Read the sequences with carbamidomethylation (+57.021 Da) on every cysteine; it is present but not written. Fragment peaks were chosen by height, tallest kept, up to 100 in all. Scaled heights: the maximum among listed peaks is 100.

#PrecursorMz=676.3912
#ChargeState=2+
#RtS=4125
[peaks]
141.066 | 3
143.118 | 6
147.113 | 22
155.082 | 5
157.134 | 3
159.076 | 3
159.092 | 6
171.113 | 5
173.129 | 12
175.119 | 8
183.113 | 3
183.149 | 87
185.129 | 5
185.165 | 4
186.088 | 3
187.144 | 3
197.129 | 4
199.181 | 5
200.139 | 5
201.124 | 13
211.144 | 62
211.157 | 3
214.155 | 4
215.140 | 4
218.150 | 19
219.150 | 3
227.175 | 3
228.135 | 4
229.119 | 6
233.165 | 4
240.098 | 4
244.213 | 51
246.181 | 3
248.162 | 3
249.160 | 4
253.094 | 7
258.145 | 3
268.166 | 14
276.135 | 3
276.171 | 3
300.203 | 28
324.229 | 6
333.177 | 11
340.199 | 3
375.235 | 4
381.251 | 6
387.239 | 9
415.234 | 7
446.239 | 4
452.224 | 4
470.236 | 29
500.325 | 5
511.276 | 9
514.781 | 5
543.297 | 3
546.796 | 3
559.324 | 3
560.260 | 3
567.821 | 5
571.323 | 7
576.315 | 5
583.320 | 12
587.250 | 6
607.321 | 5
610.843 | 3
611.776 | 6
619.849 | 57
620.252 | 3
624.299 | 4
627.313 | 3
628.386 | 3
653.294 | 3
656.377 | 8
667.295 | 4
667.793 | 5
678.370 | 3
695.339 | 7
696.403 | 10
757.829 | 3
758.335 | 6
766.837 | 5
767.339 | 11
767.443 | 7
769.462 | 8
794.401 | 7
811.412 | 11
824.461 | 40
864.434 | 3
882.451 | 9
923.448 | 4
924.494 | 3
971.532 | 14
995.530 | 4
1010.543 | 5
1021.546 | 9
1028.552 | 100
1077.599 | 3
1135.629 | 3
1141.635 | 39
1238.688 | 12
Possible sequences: {"IPIGFGALIHDAK": "99%"}
Modified residues: none
Elemental formula: C64H102N16O16
Monoisotopic mass: 1350.7660 Da
Error: +1.4 ppm
Matched intensity: 64%
Cleavages seen: 12 of 12
Protein: Peptidase C1A papain C-terminal domain-containing protein (EHI_152220, C4LSR0)
Protein's organism: Entamoeba histolytica
Precursor neutral mass: 1350.768 Da
Order not shown by the fragments: none
Fragment ions:
143.118,internal IG-CO
147.113,y1
157.134,internal AL-CO
171.113,internal IG
183.149,a2
185.129,internal AL
199.181,internal LI-CO
200.139,y2-H2O
201.124,y2-NH3
211.144,b2
218.150,y2
227.175,internal LI
253.094,internal HD
268.166,internal PIG
276.135,internal FGA
324.229,b3
333.177,y3
381.251,b4
415.234,internal PIGF
452.224,y4-H2O
470.236,y4
514.781,y10++
543.297,internal PIGFGA
567.821,b11++
571.323,y11++
583.320,y5
610.843,y12-H2O++
619.849,y12++
628.386,a7
656.377,b7
696.403,y6
767.443,y7
769.462,b8
824.461,y8
971.532,y9
1010.543,y10-H2O
1028.552,y10
1141.635,y11
1238.688,y12

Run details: Sample source (organism): Entamoeba histolytica HM-1:IMSS. Sample conditions: strain: HM-1:IMSS; material: trophozoites; genotype: HA-EhRacM overexpression; treatment: DSP crosslinking; medium: BIS medium; extract: anti-HA co-immunoprecipitation eluate. The protein sample was treated with trypsin for digestion. The instrument in this experiment was Orbitrap Fusion Lumos.